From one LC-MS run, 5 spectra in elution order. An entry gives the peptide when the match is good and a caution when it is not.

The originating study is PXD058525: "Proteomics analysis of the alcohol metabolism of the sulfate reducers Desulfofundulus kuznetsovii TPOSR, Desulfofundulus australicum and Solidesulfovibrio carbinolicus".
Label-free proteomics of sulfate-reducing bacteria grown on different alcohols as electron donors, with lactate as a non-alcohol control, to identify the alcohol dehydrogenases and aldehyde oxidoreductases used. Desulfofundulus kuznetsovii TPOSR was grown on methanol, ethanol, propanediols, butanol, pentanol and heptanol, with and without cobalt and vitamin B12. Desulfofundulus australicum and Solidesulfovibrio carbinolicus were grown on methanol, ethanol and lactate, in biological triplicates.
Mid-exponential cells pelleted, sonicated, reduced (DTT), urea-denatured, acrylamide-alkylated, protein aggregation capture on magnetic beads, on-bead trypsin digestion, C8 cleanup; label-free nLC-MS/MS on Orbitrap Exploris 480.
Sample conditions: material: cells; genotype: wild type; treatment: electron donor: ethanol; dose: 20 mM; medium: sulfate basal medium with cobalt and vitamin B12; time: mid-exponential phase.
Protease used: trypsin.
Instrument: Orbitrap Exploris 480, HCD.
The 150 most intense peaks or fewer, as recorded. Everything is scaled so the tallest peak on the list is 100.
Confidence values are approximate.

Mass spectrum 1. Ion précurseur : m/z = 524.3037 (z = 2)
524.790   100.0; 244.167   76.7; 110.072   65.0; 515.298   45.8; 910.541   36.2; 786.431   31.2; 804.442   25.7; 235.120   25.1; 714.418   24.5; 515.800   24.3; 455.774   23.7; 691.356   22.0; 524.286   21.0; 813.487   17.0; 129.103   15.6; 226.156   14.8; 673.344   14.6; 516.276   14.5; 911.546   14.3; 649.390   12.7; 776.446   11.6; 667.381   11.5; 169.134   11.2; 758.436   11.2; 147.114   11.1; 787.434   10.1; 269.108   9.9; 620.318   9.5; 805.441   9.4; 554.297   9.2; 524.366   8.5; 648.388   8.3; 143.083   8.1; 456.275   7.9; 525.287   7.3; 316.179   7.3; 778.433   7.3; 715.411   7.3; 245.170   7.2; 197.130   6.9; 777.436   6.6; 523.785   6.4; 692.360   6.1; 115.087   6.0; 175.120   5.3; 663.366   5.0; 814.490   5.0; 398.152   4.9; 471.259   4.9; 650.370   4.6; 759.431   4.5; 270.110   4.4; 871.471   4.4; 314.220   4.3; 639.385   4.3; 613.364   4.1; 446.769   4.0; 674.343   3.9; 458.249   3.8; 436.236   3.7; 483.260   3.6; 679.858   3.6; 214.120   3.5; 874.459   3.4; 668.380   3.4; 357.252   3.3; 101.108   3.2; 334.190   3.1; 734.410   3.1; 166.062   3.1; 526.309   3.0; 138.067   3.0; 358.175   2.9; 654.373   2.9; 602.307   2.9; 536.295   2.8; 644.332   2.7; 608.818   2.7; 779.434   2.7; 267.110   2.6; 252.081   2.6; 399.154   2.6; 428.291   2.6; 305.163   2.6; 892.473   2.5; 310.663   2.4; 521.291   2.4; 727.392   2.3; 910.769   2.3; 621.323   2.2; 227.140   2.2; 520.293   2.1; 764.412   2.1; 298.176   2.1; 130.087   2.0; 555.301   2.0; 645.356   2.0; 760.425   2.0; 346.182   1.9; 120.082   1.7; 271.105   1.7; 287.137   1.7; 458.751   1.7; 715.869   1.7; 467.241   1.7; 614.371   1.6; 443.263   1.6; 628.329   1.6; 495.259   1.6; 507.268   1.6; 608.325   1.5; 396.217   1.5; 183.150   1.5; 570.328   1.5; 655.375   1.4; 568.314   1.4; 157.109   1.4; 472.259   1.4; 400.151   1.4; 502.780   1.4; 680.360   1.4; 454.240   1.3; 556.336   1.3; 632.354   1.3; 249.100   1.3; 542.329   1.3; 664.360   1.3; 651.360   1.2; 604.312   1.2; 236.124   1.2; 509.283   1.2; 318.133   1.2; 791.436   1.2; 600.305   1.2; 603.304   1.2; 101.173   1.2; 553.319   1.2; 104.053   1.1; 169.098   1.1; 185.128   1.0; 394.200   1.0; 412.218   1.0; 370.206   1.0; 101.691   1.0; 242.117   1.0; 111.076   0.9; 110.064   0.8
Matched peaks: y1+ +K (147.114); y2+ +P (244.167); y3+ +L (357.252); y4+ +A (428.291); y6+ +GQ (613.364); y7+ +T (714.418); y8+ +V (813.487); y9+ +P (910.541); y9++ (455.774); b2+ +HP (235.120); b3+ +V (334.190); b6+ +TGQ (620.318); b6++ (310.663); b7+ +A (691.356); b7++ (346.182); b8+ +L (804.442); y1-H2O+ (129.103); y1-NH3+ (130.087); y2-H2O+ (226.156); y2-NH3+ (227.140); y9-H2O++ (446.769); b3-H2O+ (316.179); b6-H2O+ (602.307); b7-H2O+ (673.344); b8-H2O+ (786.431); a7+ (663.366); a8+ (776.446); prec-H2O++ (515.298); internal-PV-CO (169.134); internal-AL (185.128); internal-PV (197.130); internal-TGQ (287.137); internal-PVT (298.176); internal-TGQA (358.175); internal-PVTGQ (483.260); internal-PVTGQA (554.297); imm(K) (101.108); imm(H) (110.072); imm(H) iso1 (111.076); b2+ iso1 (236.124); y2+ iso1 (245.170); y9++ iso1 (456.275); prec-H2O++ iso1 (515.800); internal-PVTGQA iso1 (555.301); y6+ iso1 (614.371); b6+ iso1 (621.323); b7-H2O+ iso1 (674.343); b7+ iso1 (692.360); b8-H2O+ iso1 (787.434); b8+ iso1 (805.441); y8+ iso1 (814.490); y9+ iso1 (911.546)
Putative peptide: HPVTGQALPK, probability 99%
Modifications: none; Calculated mass: 1046.5873 Da

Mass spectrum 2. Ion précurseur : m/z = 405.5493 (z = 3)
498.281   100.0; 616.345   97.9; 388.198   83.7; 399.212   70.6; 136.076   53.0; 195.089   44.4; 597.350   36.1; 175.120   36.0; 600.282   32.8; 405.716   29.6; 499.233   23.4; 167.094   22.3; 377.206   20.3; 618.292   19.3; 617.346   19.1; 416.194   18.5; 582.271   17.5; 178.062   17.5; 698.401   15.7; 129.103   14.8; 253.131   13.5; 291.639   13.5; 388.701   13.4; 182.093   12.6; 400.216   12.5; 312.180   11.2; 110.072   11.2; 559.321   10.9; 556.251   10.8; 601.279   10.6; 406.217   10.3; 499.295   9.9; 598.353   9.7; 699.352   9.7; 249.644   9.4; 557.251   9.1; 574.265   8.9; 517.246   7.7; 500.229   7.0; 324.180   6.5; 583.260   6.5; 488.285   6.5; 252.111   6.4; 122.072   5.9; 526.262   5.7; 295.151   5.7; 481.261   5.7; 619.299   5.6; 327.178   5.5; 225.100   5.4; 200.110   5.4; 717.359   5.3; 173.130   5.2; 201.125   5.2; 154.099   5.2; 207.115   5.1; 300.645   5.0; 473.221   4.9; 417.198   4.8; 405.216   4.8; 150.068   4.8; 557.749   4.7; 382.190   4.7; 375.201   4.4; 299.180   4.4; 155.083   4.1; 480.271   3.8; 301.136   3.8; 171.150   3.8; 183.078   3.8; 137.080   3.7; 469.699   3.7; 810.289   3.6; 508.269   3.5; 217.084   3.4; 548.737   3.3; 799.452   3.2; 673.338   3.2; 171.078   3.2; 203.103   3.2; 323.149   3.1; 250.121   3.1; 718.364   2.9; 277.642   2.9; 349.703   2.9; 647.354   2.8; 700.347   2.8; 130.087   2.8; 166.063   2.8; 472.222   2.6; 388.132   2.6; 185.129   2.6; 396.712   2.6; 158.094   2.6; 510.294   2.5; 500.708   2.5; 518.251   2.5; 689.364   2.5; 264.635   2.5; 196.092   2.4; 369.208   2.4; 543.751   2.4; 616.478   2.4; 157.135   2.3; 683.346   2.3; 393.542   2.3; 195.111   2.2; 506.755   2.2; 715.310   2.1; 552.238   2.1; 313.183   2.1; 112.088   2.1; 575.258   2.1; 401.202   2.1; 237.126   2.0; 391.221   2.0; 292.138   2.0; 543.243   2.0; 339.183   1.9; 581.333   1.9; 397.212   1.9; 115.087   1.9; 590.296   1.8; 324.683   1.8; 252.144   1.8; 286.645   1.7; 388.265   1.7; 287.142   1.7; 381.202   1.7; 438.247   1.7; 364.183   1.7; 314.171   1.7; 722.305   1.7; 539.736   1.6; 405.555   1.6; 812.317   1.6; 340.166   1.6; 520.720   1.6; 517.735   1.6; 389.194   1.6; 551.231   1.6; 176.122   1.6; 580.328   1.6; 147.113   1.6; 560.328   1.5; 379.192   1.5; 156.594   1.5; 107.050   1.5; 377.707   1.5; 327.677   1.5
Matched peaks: y1+ +R (175.120); y2+ +H (312.180); y2++ (156.594); y3+ +S (399.212); y3++ (200.110); y4+ +V (498.281); y4++ (249.644); y5+ +V (597.350); y5++ (299.180); y6+ +T (698.401); y6++ (349.703); y7++ +T[-18.0106] (391.221); y9++ +AY (508.269); y9+++ (339.183); b5+ (517.246); b6+ +T (618.292); b7+ +V (717.359); y1-NH3+ (158.094); y2-NH3+ (295.151); y3-H2O+ (381.202); y3-NH3+ (382.190); y4-H2O+ (480.271); y5-NH3+ (580.328); b2-H2O+ (182.093); b2-NH3+ (183.078); b3-H2O+ (253.131); b4-H2O+ (416.194); b5-H2O+ (499.233); b6-H2O+ (600.282); b7-H2O+ (699.352); a6+ (590.296); a7+ (689.364); internal-TV-CO (173.130); internal-TV (201.125); internal-SH (225.100); imm(H) (110.072); imm(R-NH3) (112.088); imm(Y) (136.076); imm(Y) iso1 (137.080); y1+ iso1 (176.122); y2+ iso1 (313.183); y3+ iso1 (400.216); b4-H2O+ iso1 (417.198); b5+ iso1 (518.251); y5+ iso1 (598.353); b6-H2O+ iso1 (601.279); b6+ iso1 (619.299); b7+ iso1 (718.364)
Putative peptide: QAAYT[-18.0106]TVVSHR, probability 90%
Modifications: dehydration on T5; Calculated mass: 1213.6204 Da

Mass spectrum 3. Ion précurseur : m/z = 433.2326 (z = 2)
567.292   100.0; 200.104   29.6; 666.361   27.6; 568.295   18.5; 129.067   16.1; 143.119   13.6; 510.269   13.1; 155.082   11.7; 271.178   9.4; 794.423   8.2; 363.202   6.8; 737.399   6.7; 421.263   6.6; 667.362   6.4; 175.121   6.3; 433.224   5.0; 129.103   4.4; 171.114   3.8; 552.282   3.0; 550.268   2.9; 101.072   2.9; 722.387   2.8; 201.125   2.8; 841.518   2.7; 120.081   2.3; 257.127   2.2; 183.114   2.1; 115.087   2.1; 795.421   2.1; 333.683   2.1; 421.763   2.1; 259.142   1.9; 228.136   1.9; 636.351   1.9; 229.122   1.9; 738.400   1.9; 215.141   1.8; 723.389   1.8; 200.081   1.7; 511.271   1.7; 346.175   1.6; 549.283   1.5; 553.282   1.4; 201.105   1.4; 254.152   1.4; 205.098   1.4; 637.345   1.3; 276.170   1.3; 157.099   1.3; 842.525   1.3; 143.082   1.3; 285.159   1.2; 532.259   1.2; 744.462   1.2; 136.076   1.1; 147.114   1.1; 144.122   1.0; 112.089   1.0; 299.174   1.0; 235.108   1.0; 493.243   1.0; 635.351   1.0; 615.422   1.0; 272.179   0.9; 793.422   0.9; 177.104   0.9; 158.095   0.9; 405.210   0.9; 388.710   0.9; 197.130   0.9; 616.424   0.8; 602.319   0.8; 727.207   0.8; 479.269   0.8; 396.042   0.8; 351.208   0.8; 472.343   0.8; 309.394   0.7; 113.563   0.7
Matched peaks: y1+ +R (175.121); y2+ +T (276.170); y3+ +S (363.202); y4+ +F (510.269); y5+ +G (567.292); y6+ +V (666.361); y6++ (333.683); y7+ +A (737.399); y8+ +G (794.423); b2+ +AG (129.067); b3+ +A (200.104); b4+ +V (299.174); y1-NH3+ (158.095); y2-NH3+ (259.142); y3-NH3+ (346.175); y4-NH3+ (493.243); y5-H2O+ (549.283); y5-NH3+ (550.268); y8-H2O++ (388.710); a2+ (101.072); a4+ (271.178); internal-VG-CO (129.103); internal-AV-CO (143.119); internal-VG (157.099); internal-AV (171.114); internal-GF-CO (177.104); internal-GF (205.098); internal-GAV (228.136); internal-FS (235.108); internal-GAVG (285.159); imm(R-NH3) (112.089); imm(F) (120.081); internal-AV-CO iso1 (144.122); a4+ iso1 (272.179); y4+ iso1 (511.271); y5+ iso1 (568.295); y6+ iso1 (667.362); y7+ iso1 (738.400); y8+ iso1 (795.421)
Putative peptide: AGAVGFSTR, probability 99%
Modifications: none; Calculated mass: 864.4454 Da

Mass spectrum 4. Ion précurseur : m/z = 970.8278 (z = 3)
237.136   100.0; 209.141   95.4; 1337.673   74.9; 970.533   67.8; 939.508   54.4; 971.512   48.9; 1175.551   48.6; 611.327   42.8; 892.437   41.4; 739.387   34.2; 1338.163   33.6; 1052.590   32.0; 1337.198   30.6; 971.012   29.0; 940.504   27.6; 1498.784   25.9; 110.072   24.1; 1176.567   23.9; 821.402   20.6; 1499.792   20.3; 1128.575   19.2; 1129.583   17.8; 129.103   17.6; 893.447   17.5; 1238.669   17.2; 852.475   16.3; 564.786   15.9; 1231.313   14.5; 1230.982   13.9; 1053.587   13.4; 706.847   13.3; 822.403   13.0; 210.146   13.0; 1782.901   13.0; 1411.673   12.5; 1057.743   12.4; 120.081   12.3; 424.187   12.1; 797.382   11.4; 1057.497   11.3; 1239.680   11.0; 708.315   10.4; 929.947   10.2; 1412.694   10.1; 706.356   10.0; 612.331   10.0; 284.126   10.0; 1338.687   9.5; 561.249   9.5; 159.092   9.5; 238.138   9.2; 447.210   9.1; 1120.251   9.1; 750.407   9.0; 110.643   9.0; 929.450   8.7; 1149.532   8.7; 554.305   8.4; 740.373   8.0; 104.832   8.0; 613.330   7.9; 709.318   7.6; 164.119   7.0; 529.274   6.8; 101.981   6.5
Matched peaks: y5+ (554.305); y6+ +G (611.327); y7+ +Q (739.387); y8+ +L (852.475); y9+ +S (939.508); y10+ +L (1052.590); y11+ +W (1238.669); y13+ +PY (1498.784); y25++ (1337.198); b2+ +HV (237.136); b8+ (797.382); b10++ +FL (529.274); b11+ +A (1128.575); b11++ (564.786); b14+ +PAD (1411.673); b14++ (706.356); b17++ +PYW (929.450); a2+ (209.141); internal-PAD (284.126); internal-PGGPD (424.187); internal-PGGPDH (561.249); imm(H) (110.072); imm(F) (120.081); imm(W) (159.092); a2+ iso1 (210.146); b2+ iso1 (238.138); y6+ iso1 (612.331); y6+ iso2 (613.330); b17++ iso1 (929.947); y9+ iso1 (940.504); y10+ iso1 (1053.587); b11+ iso1 (1129.583); y11+ iso1 (1239.680); y13+ iso1 (1499.792)
Putative peptide: HVPGGPDHFLAPADPYWLSLQGPQGPR isolated at M+1, probability 90%
Modifications: none; Calculated mass: 2908.4409 Da

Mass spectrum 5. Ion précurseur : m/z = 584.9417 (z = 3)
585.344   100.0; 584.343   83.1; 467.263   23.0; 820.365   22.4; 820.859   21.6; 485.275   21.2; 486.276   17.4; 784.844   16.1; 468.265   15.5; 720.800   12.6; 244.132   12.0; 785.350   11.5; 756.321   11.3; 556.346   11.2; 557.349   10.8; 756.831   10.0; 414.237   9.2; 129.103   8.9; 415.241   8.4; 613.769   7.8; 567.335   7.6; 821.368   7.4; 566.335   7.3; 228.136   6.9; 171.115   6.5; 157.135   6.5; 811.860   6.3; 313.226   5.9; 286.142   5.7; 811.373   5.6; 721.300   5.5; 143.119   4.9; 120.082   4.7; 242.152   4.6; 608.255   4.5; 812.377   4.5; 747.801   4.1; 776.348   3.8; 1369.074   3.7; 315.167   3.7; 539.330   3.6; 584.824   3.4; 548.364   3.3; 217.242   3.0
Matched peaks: nothing assigned
Putative peptide: none found